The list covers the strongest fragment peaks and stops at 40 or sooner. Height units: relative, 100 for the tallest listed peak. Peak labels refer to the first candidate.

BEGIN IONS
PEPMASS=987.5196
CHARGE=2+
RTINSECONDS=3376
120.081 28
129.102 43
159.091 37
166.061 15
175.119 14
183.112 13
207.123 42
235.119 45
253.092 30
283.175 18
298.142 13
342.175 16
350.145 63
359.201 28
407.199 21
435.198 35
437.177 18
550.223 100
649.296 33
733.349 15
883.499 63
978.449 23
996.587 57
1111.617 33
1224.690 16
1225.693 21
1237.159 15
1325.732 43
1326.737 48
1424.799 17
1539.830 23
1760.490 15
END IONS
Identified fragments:
y_1+	175.12
internal-PH-CO	207.12
internal-PH	235.12
internal-HD	253.09
b_3+	298.14
y_3-NH3+	342.18
internal-PHD	350.15
y_3+	359.20
a_4+	407.20
b_4+	435.20
internal-SPHD	437.18
b_5+	550.22
b_6+	649.30
y_8+	883.50
b_9+	978.45
y_9+	996.59
y_10+	1111.62
y_11+	1224.69
y_11+ iso1	1225.69
y_12+	1325.73
y_12+ iso1	1326.74
y_13+	1424.80
y_14+	1539.83
Top candidate: [Acetyl]-ASPHDVTIDIPLTNVPSR - 99%
Mods: acetylation on the N-terminus
Elemental formula: C86H140N24O29
Monoisotopic mass: 1973.0218 Da
Precursor mass error: +1.4 ppm
Backbone bonds with an ion: 10 of 17
Measured neutral mass: 1973.025 Da
Order not fixed by the main ion series: A1-P3, P11-V15, P16-S17

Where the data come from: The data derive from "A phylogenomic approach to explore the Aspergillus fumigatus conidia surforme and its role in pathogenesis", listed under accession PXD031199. Recorded for this sample: material: conidial surface peptides (trypsin shaving); medium: potato dextrose agar. Enzymatic digestion was performed using trypsin. Tandem mass spectra were obtained on Q Exactive HF.